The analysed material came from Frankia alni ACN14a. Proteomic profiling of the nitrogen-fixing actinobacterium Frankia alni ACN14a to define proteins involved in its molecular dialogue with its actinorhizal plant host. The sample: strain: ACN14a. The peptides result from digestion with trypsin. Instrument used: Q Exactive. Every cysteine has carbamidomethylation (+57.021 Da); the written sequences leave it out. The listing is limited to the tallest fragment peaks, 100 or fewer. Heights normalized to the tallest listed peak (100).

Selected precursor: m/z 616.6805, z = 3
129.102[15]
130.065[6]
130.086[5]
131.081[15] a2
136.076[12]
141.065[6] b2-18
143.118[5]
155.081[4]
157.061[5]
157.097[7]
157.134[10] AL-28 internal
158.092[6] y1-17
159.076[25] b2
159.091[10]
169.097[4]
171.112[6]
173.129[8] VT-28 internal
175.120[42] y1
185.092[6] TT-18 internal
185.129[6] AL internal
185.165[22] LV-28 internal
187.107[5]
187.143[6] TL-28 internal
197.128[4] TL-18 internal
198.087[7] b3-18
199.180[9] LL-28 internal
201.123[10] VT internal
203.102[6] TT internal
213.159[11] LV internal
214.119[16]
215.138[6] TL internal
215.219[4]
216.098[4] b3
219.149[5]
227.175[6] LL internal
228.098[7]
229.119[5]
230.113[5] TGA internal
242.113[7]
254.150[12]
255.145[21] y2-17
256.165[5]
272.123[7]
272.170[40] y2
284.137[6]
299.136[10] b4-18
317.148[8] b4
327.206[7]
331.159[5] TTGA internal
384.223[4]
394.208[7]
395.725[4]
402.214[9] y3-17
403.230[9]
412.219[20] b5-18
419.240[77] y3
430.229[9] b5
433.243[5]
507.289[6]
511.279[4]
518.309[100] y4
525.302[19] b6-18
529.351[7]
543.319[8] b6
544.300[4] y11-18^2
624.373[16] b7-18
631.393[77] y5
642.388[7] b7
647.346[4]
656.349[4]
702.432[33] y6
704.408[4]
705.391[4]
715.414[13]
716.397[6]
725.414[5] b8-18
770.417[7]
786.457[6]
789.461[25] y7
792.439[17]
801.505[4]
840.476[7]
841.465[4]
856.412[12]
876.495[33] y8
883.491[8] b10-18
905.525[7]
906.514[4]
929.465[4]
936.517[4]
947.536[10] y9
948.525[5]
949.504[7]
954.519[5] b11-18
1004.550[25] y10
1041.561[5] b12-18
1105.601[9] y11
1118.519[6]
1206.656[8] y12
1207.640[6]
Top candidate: GTGTLLVTTGASSALVFPR
ID confidence: near certain, 99%
Other contenders: n/a
Modifications: none
Molecular formula: C82H138N22O26
Explained intensity: 70%
Cleavages seen: 17 of 18
From protein: Short chain dehydrogenase (FRAAL2466, Q0RMY1)
Protein positions: 135-153
Organism: Frankia alni
Measured neutral mass: 1847.020 Da
Order not shown by the fragments: G1-T2